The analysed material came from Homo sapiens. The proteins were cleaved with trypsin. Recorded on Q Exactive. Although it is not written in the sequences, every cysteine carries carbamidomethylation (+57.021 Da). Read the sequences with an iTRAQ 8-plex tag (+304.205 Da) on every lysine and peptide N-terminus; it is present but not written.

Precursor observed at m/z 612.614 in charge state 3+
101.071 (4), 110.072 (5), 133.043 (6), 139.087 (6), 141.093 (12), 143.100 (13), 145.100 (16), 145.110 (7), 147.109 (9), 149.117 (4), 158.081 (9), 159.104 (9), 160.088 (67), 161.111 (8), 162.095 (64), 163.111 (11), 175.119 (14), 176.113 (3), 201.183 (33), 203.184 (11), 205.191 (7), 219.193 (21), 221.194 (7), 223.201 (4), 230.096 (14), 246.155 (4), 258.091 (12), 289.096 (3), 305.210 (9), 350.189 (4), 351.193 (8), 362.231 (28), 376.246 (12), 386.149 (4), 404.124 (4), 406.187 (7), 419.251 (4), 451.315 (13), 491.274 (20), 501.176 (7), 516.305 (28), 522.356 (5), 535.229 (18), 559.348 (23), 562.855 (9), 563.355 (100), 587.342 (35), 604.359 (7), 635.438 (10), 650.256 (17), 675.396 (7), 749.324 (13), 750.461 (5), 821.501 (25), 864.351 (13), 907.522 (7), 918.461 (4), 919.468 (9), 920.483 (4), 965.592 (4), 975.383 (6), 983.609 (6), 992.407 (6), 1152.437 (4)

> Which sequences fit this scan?
GPGAPCQDVDECAR (99%)

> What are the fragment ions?
175.119 y1, 246.155 y2, 406.187 y3, 535.229 y4, 650.256 y5, 749.324 y6, 864.351 y7, 992.407 y8, 1152.437 y9, 362.231 b1, 516.305 b3, 587.342 b4, 975.383 y8-NH3, 559.348 a4, 386.149 PCQ internal, 404.124 CQD internal, 501.176 PCQD internal, 101.071 imm(Q), 133.043 imm(C(cam)), 305.210 cleaved tag

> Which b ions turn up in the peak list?
b1, b3 and b4.

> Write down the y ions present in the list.
y1, y2, y3, y4, y5, y6, y7, y8 and y9.

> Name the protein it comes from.
Latent-transforming growth factor beta-binding protein 4 (LTBP4, Q8N2S1), residues 745 to 758.

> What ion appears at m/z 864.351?
The ion y7 accounts for m/z 864.351: the last 7 residues (DVDECAR), charge 1+.